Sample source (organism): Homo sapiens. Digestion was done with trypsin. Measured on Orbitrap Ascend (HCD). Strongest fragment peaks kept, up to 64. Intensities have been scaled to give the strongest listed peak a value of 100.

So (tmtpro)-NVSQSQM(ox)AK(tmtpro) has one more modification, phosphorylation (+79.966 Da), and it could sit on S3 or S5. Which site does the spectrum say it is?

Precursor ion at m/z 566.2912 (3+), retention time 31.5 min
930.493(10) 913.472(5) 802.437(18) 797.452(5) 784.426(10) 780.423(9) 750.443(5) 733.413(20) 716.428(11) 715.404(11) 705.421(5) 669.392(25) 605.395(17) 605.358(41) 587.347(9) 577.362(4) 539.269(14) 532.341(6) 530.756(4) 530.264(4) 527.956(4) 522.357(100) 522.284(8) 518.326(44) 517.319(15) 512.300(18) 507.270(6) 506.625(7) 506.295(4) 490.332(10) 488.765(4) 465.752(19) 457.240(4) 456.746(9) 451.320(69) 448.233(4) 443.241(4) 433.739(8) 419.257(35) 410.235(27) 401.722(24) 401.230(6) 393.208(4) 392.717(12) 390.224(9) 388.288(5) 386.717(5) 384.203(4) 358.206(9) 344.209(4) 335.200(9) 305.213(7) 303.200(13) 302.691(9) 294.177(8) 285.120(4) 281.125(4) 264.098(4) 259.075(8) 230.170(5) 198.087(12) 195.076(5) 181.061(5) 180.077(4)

S5 accounts for b_3+ at 605.358 and b_4+ at 733.413, which S3 cannot do. Result: site S5, (tmtpro)-NVSQS(ph)QM(ox)AK(tmtpro).

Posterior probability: 0.98
Identified fragments: y_2+ = 522.36, y_1+ = 451.32, b_2+ = 518.33, b_3+ = 605.36, b_1+ = 419.26, y_3+ = 669.39, b_4+ = 733.41, b_5-H3PO4+ = 802.44, y_3-CH4SO+ = 605.40, y_3-CH4SO++ = 303.20, b_4-H2O+ = 715.40, b_6-H3PO4+ = 930.49, a_2+ = 490.33, y_3++ = 335.20, y_4-NH3+ = 780.42, b_3-H2O+ = 587.35, y_5-H3PO4++ = 433.74, intact tag = 305.21, y_4+ = 797.45, a_4+ = 705.42, a_3+ = 577.36